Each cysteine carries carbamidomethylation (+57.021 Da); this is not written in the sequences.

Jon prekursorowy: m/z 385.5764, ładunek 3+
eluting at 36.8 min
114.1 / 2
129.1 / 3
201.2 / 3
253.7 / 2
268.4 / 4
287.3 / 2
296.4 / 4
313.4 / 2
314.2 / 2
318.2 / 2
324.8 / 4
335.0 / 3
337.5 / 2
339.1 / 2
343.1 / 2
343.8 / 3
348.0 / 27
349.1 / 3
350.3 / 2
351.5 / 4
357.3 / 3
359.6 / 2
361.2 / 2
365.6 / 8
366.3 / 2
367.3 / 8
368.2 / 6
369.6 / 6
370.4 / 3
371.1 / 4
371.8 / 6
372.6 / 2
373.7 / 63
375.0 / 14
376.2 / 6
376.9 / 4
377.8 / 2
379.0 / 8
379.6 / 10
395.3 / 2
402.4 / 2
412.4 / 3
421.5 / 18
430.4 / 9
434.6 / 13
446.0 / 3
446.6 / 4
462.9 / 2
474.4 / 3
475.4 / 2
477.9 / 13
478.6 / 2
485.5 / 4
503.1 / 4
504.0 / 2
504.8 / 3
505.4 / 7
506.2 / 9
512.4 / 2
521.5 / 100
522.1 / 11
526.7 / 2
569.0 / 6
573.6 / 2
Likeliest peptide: not identified
Observed mass: 1153.707 Da

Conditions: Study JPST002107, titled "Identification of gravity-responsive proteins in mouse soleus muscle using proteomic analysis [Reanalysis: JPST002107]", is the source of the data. The sample originates from Mus musculus. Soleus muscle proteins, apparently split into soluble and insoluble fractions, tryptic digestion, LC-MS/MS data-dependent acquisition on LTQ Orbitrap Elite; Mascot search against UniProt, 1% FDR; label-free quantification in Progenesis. Protein cleavage by trypsin. The spectra come from LTQ Orbitrap Elite, and fragmentation was by CID. Expect fragment mass errors of up to 0.5 m/z.